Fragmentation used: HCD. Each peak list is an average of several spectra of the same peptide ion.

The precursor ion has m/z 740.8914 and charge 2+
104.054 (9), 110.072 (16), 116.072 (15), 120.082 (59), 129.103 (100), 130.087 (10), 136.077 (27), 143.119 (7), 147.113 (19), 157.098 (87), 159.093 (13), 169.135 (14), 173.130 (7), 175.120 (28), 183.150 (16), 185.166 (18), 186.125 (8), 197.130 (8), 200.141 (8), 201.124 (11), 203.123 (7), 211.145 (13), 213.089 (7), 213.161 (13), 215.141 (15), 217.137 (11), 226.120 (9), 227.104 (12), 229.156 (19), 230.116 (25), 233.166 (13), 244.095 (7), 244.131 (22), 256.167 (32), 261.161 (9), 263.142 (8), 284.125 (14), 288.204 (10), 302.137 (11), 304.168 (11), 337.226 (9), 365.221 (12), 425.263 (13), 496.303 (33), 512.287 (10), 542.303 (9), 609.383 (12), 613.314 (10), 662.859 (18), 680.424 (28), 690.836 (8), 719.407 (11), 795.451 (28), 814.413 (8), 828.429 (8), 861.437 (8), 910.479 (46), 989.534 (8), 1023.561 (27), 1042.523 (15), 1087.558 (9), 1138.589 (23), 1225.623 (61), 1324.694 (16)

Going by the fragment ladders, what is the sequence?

Neutral precursor mass: 1479.768 Da, from m/z 740.8914 at charge 2+.

The y series goes from the C-terminus, and its starting value is water plus a proton (19.018):
y1 175.120: +156.102 = R
y2 288.204: +113.084 = L/I
y3 425.263: +137.059 = H
y4 496.303: +71.040 = A
y5 609.383: +113.080 = L/I
y6 680.424: +71.041 = A
y7 795.451: +115.027 = D
y8 910.479: +115.028 = D
y9 1023.561: +113.082 = L/I
y10 1138.589: +115.028 = D
y11 1225.623: +87.034 = S
y12 1324.694: +99.071 = V
Last y -> MH+ (whole peptide): 156.08 = perhaps R, or G + V (order unknown)

b series read N-terminus first; origin at a proton (1.007):
b(n) 157.098: +156.091 = perhaps R, or G + V (order unknown)
b(n) 256.167: +99.069 = V

These steps get as far as [gap 156.091]VSDLDDALAHLR, leaving the gaps open. I and L are not distinguished.

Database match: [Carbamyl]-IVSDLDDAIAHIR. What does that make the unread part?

- [Carbamyl]-I: calculated 156.090, observed 156.091
Total: 1479.768 Da calculated, 1479.768 Da from the precursor.

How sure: high
Assignments: 175.12 y1, 288.20 y2, 425.26 y3, 496.30 y4, 609.38 y5, 680.42 y6, 795.45 y7, 910.48 y8, 1023.56 y9, 512.29 y9^2, 1138.59 y10, 1225.62 y11, 613.31 y11^2, 1324.69 y12, 157.10 b1, 256.17 b2, 129.10 a1, 284.13 int. VSD-H2O, 302.14 int. VSD, 110.07 imm H